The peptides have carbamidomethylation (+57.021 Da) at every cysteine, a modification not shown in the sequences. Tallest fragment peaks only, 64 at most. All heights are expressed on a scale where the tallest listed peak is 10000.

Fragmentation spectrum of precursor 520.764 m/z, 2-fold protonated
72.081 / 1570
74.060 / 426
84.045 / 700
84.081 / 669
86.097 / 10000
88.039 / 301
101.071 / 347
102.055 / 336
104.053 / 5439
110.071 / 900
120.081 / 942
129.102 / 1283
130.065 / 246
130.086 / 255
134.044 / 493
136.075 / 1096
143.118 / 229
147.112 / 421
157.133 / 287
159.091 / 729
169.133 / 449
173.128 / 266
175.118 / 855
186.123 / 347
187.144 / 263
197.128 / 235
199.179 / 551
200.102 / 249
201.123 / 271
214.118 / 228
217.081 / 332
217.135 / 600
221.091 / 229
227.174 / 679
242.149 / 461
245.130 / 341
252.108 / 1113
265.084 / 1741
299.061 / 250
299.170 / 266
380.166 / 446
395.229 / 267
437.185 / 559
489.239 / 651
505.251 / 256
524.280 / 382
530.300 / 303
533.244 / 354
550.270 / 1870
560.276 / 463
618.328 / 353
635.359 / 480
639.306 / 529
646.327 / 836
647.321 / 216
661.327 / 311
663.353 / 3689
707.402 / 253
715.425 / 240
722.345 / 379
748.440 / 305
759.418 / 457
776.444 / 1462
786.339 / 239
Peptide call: NHQGLLLMD 0.99
Modifications: none
Elemental formula: C44H73N13O14S
Backbone bonds with an ion: 7 of 8
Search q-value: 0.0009
Specificity: one end was not made by the enzyme
Fragment matches: imm L/I (86.097), imm M (104.053), b6 (663.353), b5 (550.270), y2 (265.084), b7 (776.444), b2 (252.108), imm H (110.071), b6-NH3 (646.327), imm Q-NH3 (84.045), int. LL (227.174), int. LM-CO (217.135), b4 (437.185), int. LL-CO (199.179), y1 (134.044), a6 (635.359), b7-NH3 (759.418), b3 (380.166), b5-NH3 (533.244), imm Q (101.071), int. LM (245.130), a7 (748.440), imm D (88.039), int. QGL (299.170)

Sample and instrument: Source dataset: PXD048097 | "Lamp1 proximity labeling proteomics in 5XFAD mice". The sample derives from Mus musculus. Sample details: treatment: proximity labeling with Lamp1 bait. Digestion was done with trypsin. MS instrument: Q Exactive | fragmentation: HCD.